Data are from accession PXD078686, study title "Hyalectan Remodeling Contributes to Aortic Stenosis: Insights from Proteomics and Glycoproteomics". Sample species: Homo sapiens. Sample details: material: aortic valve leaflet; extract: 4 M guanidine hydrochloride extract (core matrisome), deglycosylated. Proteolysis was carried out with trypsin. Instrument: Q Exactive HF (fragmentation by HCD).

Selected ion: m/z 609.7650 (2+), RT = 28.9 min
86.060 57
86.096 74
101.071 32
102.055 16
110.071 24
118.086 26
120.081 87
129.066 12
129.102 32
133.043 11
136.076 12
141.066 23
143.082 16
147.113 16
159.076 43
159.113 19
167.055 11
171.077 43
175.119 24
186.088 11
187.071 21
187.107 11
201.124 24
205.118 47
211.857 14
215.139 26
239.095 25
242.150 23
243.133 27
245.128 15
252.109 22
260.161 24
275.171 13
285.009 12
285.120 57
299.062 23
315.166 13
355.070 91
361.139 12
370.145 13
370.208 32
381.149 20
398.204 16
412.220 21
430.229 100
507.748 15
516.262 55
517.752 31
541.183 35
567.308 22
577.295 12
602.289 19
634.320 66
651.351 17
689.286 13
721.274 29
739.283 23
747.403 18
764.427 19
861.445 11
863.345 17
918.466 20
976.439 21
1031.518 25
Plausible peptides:
- NHEC[+57.0215]PTFQSV	99%
Formula: C51H75N15O18S; Precursor error: +1.6 ppm; Explained intensity: 24%; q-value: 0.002; Taxon: Homo sapiens; Measured neutral mass: 1217.515 Da; Peptide ends: one end was not made by the enzyme; Residues whose order the peaks leave open: N1-H2, P5-T6, F7-Q8
Ion assignments:
86.060 57 ?
86.096 74 ?
101.071 32 immonium Q
102.055 16 immonium E
110.071 24 immonium H
118.086 26 y1
120.081 87 immonium F
129.066 12 ?
129.102 32 ?
133.043 11 immonium C(cam)
136.076 12 ?
141.066 23 ?
143.082 16 ?
147.113 16 ?
159.076 43 ?
159.113 19 ?
167.055 11 ?
171.077 43 ?
175.119 24 ?
186.088 11 ?
187.071 21 ?
187.107 11 y2-18
201.124 24 ?
205.118 47 y2
211.857 14 ?
215.139 26 ?
239.095 25 ?
242.150 23 ?
243.133 27 ?
245.128 15 ?
252.109 22 b2
260.161 24 ?
275.171 13 ?
285.009 12 ?
285.120 57 ?
299.062 23 ?
315.166 13 y3-18
355.070 91 ?
361.139 12 b6-18^2+
370.145 13 b6^2+
370.208 32 ?
381.149 20 b3
398.204 16 ?
412.220 21 ?
430.229 100 ?
507.748 15 ?
516.262 55 ?
517.752 31 ?
541.183 35 b4
567.308 22 ?
577.295 12 ?
602.289 19 ?
634.320 66 ?
651.351 17 ?
689.286 13 ?
721.274 29 b6-18
739.283 23 b6
747.403 18 ?
764.427 19 ?
861.445 11 ?
863.345 17 ?
918.466 20 ?
976.439 21 ?
1031.518 25 ?